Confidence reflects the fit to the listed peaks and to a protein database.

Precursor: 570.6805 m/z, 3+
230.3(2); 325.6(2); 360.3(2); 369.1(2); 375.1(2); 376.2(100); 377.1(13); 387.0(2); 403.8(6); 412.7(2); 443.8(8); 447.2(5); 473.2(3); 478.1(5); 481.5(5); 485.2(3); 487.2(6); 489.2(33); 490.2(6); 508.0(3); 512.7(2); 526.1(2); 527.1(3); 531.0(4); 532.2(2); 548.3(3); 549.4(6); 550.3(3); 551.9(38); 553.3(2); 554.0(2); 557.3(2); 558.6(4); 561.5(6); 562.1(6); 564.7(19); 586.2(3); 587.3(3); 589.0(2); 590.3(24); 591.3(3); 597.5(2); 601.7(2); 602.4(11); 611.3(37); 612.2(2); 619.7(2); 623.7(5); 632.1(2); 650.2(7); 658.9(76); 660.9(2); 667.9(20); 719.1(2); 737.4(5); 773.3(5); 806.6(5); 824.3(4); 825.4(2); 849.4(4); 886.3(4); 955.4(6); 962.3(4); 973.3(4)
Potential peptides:
  [TMT6plex]-MGIEILSFTIK[TMT6plex], 0.99
Modified residues: a TMT 6/10/11-plex tag on the N-terminus and a TMT 6/10/11-plex tag on K11
Chemical formula: C74[13C]8H138N14[15N]2O20S
Precursor error: -0.4 ppm
Matched intensity: 71%
Species: Homo sapiens
Observed mass: 1709.020 Da
Peaks accounted for: 376.2 y1, 658.9 b10-H2O^2, 551.9 b8-H2O^2, 611.3 b9^2, 489.2 y2, 590.3 y3, 667.9 b10^2, 564.7 precursor-H2O^3, 377.1 y1 isotope, 602.4 b9-H2O^2, 487.2 b7^2, 490.2 y2 isotope, 773.3 b5, 737.4 y4, 824.3 y5, 591.3 y3 isotope, 825.4 y5 isotope

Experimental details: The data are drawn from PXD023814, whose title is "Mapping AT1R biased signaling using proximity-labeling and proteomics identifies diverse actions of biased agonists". Sample species: Homo sapiens. Sample details: material: cells (streptavidin-enriched proximity-labeled proteins); genotype: doxycycline-inducible AT1R-APEX overexpression; extract: biotin-streptavidin enrichment; method: TMT multiplexed labeling, Orbitrap. Digestion enzyme: trypsin. Fragmentation mode: CID. Fragment m/z values are accurate only to about 0.5.